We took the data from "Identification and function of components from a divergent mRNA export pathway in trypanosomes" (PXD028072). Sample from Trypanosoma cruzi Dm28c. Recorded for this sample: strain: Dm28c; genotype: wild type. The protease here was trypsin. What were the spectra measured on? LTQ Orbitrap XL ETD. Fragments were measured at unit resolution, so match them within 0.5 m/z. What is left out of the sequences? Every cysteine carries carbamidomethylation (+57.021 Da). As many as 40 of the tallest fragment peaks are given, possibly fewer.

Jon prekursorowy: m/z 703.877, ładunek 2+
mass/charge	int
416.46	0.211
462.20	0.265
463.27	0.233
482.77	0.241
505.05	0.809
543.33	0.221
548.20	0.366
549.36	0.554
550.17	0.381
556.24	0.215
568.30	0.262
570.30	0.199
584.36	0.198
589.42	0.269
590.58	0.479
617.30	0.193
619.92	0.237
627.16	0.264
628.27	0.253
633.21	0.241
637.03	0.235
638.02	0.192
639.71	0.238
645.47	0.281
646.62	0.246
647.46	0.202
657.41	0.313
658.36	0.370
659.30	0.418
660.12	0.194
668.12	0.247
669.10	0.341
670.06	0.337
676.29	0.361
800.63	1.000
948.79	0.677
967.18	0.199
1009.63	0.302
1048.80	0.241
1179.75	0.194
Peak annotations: 462.20 y4, 590.58 y5 +Q, 800.63 y7 +PL, 1048.80 y9 +TF, 1179.75 y10 +M, 589.42 b5-H2O
Call: NIMTFPLQSTVR, probability 99%
Modifications: none
Chemical formula: C62H103N17O18S
Calculated monoisotopic mass: 1405.7388 Da
Matched intensity: 19%
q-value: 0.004
Protein match: Cilia- and flagella-associated protein 45 (TCDM_03323, V5BJP2)
Residues the ladder does not order: N1-I2, T4-F5, P6-L7, S9-R12